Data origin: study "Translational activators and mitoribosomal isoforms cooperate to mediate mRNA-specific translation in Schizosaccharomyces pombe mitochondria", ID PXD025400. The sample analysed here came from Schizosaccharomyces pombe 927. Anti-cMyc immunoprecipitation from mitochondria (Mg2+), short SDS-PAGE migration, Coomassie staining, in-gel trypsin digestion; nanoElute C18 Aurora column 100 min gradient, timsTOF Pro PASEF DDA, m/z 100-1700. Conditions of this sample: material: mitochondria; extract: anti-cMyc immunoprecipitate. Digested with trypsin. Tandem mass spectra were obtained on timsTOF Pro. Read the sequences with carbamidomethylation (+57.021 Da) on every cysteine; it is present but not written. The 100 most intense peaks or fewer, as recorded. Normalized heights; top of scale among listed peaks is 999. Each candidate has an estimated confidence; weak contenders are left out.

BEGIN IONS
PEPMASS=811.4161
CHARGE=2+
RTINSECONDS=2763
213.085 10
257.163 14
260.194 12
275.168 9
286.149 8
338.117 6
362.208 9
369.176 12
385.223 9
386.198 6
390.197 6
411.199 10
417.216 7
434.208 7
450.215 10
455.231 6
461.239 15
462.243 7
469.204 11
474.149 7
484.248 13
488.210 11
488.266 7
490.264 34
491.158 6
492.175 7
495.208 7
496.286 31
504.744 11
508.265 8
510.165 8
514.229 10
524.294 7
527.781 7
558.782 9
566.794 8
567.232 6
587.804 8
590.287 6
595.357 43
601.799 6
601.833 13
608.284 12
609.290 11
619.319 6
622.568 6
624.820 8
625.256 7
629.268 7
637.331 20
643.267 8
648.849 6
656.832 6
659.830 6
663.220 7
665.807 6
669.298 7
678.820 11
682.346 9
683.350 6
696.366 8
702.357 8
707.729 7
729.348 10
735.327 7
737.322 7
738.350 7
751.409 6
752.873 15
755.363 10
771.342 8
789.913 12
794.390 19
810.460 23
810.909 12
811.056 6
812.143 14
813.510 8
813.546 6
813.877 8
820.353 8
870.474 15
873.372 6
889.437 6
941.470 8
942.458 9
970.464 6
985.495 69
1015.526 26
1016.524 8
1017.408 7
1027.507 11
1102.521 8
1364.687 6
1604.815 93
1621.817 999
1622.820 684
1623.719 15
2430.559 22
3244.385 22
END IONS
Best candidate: REPLVSSTDFSQQK [fairly high]
Modifications: none | Formula: C69H112N20O25 | Calculated monoisotopic mass: 1620.8107 Da | Mass error: +4.3 ppm | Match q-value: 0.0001 | Stretches of unproven order: R1-E2, P3-L4, S6-T8, S11-Q12
Explained peaks: 275.168 = y2; 490.264 = y4; 637.331 = y5; 514.229 = y9^2; 286.149 = b2; 496.286 = b4; 595.357 = b5; 870.474 = b8; 985.495 = b9; 566.794 = b10^2; 738.350 = b13^2; 257.163 = y2-H2O; 385.223 = y3-H2O; 386.198 = y3-NH3; 619.319 = y5-H2O; 735.327 = y6-NH3; 659.830 = y12-H2O^2; 751.409 = b7-H2O; 484.248 = b9-H2O^2; 601.799 = b11-NH3^2; 665.807 = b12-NH3^2; 729.348 = b13-H2O^2; 1621.817 = parent; 1622.820 = parent M+1